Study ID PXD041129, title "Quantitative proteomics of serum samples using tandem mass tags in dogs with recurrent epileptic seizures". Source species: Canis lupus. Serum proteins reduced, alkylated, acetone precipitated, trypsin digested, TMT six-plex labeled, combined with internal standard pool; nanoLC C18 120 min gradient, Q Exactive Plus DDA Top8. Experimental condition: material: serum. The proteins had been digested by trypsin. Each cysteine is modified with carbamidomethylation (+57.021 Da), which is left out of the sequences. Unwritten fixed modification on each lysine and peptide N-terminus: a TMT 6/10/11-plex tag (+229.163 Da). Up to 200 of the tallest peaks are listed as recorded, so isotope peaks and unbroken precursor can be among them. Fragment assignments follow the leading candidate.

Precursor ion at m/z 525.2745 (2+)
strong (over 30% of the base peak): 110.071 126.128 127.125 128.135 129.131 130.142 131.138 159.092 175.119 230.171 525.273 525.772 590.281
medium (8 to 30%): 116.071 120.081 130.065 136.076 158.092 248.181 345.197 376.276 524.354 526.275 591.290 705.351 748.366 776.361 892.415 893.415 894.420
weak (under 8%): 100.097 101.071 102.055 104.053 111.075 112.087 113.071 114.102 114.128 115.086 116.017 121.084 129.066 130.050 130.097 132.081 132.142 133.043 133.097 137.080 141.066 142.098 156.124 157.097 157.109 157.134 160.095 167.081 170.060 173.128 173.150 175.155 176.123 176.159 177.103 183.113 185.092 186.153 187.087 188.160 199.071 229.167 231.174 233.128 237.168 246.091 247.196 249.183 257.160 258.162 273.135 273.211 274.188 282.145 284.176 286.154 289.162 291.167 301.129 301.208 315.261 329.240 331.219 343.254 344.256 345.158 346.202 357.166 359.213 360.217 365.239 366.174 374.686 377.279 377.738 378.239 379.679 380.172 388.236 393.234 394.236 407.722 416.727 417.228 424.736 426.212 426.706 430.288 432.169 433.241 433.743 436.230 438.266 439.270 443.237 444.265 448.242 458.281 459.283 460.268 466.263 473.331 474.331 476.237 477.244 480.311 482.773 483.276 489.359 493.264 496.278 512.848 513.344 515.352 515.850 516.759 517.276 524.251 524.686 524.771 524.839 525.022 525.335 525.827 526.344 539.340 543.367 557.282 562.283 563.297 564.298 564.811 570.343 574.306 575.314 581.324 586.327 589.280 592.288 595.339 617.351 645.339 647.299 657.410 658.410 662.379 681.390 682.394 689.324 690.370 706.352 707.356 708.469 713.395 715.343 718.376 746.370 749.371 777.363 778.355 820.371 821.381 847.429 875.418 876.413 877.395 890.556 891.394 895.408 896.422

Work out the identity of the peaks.
| m/z | ion |
|---|---|
| 101.071 | immonium Q |
| 112.087 | immonium R-NH3 |
| 126.128 | reporter ion |
| 127.125 | reporter ion |
| 128.135 | reporter ion |
| 129.131 | reporter ion |
| 130.142 | reporter ion |
| 131.138 | reporter ion |
| 132.142 | reporter ion 13C |
| 157.109 | y1-H2O |
| 158.092 | y1-NH3 |
| 175.119 | y1 |
| 176.123 | y1 13C |
| 230.171 | tag ion |
| 231.174 | tag ion 13C |
| 257.160 | y2-NH3 |
| 274.188 | y2 |
| 345.197 | b1 |
| 346.202 | b1 13C |
| 432.169 | internal TSDQ |
| 516.759 | precursor-NH3++ |
| 517.276 | y4 |
| 525.273 | precursor++ |
| 525.772 | precursor++ 13C |
| 526.275 | precursor++ 13C2 |
| 705.351 | y6 |
| 706.352 | y6 13C |
| 707.356 | y6 13C2 |
| 748.366 | a5 |
| 749.371 | a5 13C |
| 776.361 | b5 |
| 777.363 | b5 13C |

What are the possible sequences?
DTSDQVR (85%)

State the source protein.
Thrombospondin-4 (THBS4, A0A8C0Q5B9), residues 861 to 867; number of other genes with the same peptide: 5.